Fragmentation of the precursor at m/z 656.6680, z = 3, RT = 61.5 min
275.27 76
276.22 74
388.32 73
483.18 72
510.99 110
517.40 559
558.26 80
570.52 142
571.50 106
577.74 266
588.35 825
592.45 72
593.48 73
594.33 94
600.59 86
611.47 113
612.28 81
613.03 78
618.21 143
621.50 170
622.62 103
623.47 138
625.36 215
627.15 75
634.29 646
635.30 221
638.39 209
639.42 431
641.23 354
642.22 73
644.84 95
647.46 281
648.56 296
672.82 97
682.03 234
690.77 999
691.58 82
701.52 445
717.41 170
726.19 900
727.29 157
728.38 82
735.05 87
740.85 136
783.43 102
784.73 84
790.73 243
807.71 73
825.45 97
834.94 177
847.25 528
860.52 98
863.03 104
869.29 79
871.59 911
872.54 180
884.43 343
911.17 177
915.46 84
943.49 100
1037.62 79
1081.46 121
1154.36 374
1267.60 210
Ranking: {"VTVTSSM(ox)TSDELLAELQK": 0.99}
Monoisotopic mass: 1966.9769 Da | Explained intensity: 53% | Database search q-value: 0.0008 | Neutral mass: 1966.982 Da
Assignments: 690.77 [b(13)^2], 726.19 [b(14)^2], 588.35 [y(5)], 634.29 [b(12)^2], 517.40 [y(4)], 847.25 [b(16)^2], 701.52 [y(6)], 1154.36 [b(11)], 884.43 [y(16)^2], 577.74 [b(11)^2], 682.03 [b(13)-18^2], 625.36 [b(12)-18^2], 1267.60 [b(12)], 834.94 [y(15)^2], 717.41 [b(14)-18^2], 740.85 [y(13)^2], 943.49 [y(8)], 784.73 [y(14)^2], 558.26 [b(6)-17], 275.27 [y(2)], 388.32 [y(3)]

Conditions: Sample from Magallana gigas. Recorded for this sample: material: gill mitochondria. Digestion enzyme: trypsin. Peptide fragmentation: CID. Fragment masses are of low resolution, good to about 0.5 m/z.